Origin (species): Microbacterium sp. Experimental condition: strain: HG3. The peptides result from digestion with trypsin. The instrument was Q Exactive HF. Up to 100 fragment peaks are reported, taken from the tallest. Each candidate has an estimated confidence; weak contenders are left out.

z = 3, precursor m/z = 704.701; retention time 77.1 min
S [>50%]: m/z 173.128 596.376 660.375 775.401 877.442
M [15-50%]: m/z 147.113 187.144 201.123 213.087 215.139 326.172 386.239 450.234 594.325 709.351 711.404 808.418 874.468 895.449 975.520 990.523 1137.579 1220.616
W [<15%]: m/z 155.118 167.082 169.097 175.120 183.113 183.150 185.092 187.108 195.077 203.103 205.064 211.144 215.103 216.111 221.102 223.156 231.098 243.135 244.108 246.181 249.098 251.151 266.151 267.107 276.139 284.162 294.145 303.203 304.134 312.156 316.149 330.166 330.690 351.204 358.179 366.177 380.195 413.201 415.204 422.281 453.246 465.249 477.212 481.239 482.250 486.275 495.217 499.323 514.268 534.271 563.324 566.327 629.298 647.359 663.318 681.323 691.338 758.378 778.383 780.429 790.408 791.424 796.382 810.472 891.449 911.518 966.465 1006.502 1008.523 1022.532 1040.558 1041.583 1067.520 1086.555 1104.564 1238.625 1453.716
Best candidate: TLEHLDVSLETVDPIM(ox)GVK
Conf.: 99%
Mods: oxidation on M16
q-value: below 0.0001
Observed mass: 2111.081 Da
Peak assignments: y1 147.113, int(VS-H2O) 169.097, int(SL-CO) 173.128, int(SL-H2O) 183.113, int(PI-CO) 183.150, int(DP-CO) 185.092, int(VS) 187.108, a2 187.144, int(SL) 201.123, int(ET-CO) 203.103, int(M(ox)G) 205.064, int(PI) 211.144, int(DP) 213.087, int(DV) 215.103, b2 215.139, int(HL-CO) 223.156, int(ET) 231.098, int(LE) 243.135, y2 246.181, int(EH-H2O) 249.098, int(HL) 251.151, int(EH) 267.107, y3 303.203, int(M(ox)GV) 304.134, int(VDP) 312.156, int(TVD) 316.149, b3-H2O 326.172, int(SLE) 330.166, y6^2 330.690, int(PIM(ox)) 358.179, int(HLD) 366.177, int(LEH) 380.195, y4-CH4SO 386.239, int(TVDP) 413.201, int(PIM(ox)G) 415.204, y4 450.234, a4 453.246, int(HLDV) 465.249, b4 481.239, int(EHLD) 495.217, y5-CH4SO 499.323, int(PIM(ox)GV) 514.268, y5 563.324, a5 566.327, b5 594.325, y6-CH4SO 596.376, y6 660.375, b6-H2O 691.338, b6 709.351, y7-CH4SO 711.404, y7-NH3 758.378, y7 775.401, a7 780.429, b7-H2O 790.408, b7 808.418, y8-CH4SO 810.472, y8 874.468, b8-H2O 877.442, b8 895.449, y9-CH4SO 911.518, y9 975.520, b9-H2O 990.523, b9 1008.523, y10-CH4SO 1040.558, y10-H2O 1086.555, y10 1104.564, b10 1137.579, b11-H2O 1220.616, b11 1238.625